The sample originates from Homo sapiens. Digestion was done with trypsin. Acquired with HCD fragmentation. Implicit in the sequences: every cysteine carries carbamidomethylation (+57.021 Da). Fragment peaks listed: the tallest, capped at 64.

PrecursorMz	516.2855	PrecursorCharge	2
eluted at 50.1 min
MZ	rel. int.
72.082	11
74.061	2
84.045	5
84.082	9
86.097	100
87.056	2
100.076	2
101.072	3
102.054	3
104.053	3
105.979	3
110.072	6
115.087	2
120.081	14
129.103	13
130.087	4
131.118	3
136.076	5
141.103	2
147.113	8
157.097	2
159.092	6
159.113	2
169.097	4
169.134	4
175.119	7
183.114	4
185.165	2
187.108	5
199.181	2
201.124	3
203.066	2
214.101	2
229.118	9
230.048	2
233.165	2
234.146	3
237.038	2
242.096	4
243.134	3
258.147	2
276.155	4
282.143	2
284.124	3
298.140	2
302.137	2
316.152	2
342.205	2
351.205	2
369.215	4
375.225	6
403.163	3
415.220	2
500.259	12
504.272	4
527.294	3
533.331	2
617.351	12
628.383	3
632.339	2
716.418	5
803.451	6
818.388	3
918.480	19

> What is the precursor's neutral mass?
With 1.00728 as the proton mass, (m/z − 1.00728) × 2 = 1030.556 Da.

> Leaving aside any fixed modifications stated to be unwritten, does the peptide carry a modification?
Yes, modified as follows: deamidation on N2.

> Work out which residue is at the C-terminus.
The residue is lysine (K).

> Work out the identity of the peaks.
{"86.097": "imm(L/I)", "918.480": "y8", "129.103": "y1-18", "617.351": "y5", "72.082": "imm(V)", "229.118": "b2", "84.082": "imm(K-17)", "147.113": "y1", "375.225": "y3", "803.451": "y7", "187.108": "internal-SV", "716.418": "y6", "84.045": "imm(E-18)", "169.097": "internal-SV-18", "504.272": "y4", "130.087": "y1-17", "276.155": "y2", "102.054": "imm(E)", "243.134": "internal-LE", "201.124": "a2", "284.124": "internal-N[Deamidated]SV-18", "258.147": "y2-18", "342.205": "internal-VLE", "298.140": "b3-18", "302.137": "internal-N[Deamidated]SV", "415.220": "b4", "203.066": "internal-N[Deamidated]S", "316.152": "b3", "159.113": "internal-SV-28"}

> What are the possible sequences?
  LN[Deamidated]SVLEVEK | 0.99

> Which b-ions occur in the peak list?
b2, b3 and b4.

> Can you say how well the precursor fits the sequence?
The calculated m/z is 516.2846, so the error is +1.7 ppm.